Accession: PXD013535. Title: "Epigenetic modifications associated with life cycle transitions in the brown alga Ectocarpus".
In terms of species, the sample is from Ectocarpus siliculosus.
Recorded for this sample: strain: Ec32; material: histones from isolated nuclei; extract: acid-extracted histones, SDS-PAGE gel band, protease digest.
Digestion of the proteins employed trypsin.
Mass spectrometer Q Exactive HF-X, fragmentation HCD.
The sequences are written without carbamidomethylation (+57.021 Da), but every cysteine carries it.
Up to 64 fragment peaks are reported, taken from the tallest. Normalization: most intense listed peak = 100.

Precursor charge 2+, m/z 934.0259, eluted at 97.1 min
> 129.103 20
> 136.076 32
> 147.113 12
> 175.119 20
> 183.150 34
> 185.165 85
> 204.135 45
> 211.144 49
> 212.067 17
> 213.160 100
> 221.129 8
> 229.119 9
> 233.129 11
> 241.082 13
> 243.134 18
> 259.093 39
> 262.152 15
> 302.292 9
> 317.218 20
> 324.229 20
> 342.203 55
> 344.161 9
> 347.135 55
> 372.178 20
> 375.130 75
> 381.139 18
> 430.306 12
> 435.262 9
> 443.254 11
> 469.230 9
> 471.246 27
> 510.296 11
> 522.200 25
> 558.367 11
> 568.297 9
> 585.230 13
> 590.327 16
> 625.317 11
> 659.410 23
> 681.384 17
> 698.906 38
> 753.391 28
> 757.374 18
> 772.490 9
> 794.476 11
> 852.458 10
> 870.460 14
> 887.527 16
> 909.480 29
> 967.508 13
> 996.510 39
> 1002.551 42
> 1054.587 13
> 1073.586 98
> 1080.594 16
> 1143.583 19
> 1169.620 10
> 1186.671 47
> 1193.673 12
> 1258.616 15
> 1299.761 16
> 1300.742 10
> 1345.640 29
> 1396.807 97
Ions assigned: y1-18 (129.103) | y1 (147.113) | internal PL-28 (183.150) | a2 (185.165) | y2 (204.135) | internal PL (211.144) | b2 (213.160) | internal DI (229.119) | internal EQ[+0.9840]-18 (241.082) | internal LE (243.134) | internal EQ[+0.9840] (259.093) | y3 (317.218) | internal PLI (324.229) | b3 (342.203) | internal LEQ[+0.9840] (372.178) | y4 (430.306) | y8-18(2+) (435.262) | a4 (443.254) | internal LEQ[+0.9840]P (469.230) | b4 (471.246) | internal PLIAD (510.296) | y5 (558.367) | b5 (568.297) | internal PLIADD (625.317) | y6 (659.410) | b6 (681.384) | y13(2+) (698.906) | y7 (772.490) | b7 (794.476) | y8 (887.527) | y9 (1002.551) | y10 (1073.586) | y11 (1186.671) | y12 (1299.761) | y13 (1396.807)
Proposed peptide: VLEQ[+0.9840]PLIADDITQLIGK (very strong)
Monoisotopic mass: 1866.0350 Da
Precursor mass error: +1.2 ppm
Intensity explained: 64%
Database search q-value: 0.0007
Species: Ectocarpus siliculosus
Observed mass: 1866.037 Da
Residues whose order the peaks leave open: V1-L2